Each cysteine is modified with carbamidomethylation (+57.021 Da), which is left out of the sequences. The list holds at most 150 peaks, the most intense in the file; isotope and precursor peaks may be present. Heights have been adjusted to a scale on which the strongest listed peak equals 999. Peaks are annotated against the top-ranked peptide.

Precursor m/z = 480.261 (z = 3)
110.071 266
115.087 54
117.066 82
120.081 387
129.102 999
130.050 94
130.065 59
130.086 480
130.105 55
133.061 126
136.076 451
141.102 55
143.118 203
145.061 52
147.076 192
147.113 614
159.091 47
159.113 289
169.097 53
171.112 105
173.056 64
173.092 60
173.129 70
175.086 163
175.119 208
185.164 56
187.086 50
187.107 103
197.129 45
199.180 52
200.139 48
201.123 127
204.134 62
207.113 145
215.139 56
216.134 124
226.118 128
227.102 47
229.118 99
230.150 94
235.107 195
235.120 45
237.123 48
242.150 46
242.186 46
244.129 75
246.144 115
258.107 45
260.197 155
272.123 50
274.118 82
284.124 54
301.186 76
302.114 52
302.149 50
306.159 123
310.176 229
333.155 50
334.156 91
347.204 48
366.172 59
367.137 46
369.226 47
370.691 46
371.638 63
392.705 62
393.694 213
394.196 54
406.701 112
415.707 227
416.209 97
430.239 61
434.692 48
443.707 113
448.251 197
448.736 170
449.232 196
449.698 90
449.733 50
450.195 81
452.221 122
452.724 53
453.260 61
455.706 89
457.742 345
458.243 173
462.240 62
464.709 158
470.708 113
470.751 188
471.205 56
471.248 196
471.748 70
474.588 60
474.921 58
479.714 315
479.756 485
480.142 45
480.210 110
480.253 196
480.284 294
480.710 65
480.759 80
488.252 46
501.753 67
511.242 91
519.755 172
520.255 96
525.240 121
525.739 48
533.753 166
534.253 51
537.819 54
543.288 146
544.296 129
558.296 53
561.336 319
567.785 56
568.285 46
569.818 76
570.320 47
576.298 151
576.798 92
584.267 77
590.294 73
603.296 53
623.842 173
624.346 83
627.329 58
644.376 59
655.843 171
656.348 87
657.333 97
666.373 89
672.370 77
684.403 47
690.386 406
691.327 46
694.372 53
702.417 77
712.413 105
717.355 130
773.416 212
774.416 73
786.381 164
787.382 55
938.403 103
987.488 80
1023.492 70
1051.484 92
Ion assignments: 129.102 [y1-H2O], 147.113 [y1], 130.086 [y1-NH3], 136.076 [immonium Y], 623.842 [y11-CH4SO++], 655.843 [y11++], 533.753 [b9++], 260.197 [y2], 452.221 [b8++], 525.240 [b9-NH3++], 443.707 [b8-NH3++], 656.348 [y11++ isotope], 624.346 [y11-CH4SO++ isotope], 569.818 [y9++], 590.294 [b10++], 474.588 [parent-NH3+++], 627.329 [y10++], 474.921 [parent-NH3+++ isotope], 284.124 [b3-NH3], 537.819 [y9-CH4SO++], 169.097 [b2-NH3], 452.724 [b8++ isotope], 534.253 [b9++ isotope], 525.739 [b9-NH3++ isotope], 570.320 [y9++ isotope], 242.186 [y2-H2O]
Sequence: KGDIGREM(ox)YIIK [0.99]
Monoisotopic mass: 1437.7650 Da
Bond coverage: 7 of 11
Measured neutral mass: 1437.761 Da

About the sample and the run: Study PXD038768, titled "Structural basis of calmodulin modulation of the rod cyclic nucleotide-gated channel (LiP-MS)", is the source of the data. The sample material stems from Bos taurus. Limited proteolysis coupled to mass spectrometry (LiP-MS) was used to map structural changes in the rod cyclic nucleotide-gated channel when it binds calmodulin, directly in native bovine rod outer segment membranes. Membrane suspensions were incubated with increasing amounts of calmodulin (0-3 ug) and briefly digested with proteinase K (LiP), or mock-treated with water as trypsin-only controls, in quadruplicates. The sample: material: rod outer segment membranes. Digestion was done with trypsin. Instrument and fragmentation method: Orbitrap Exploris 480, HCD.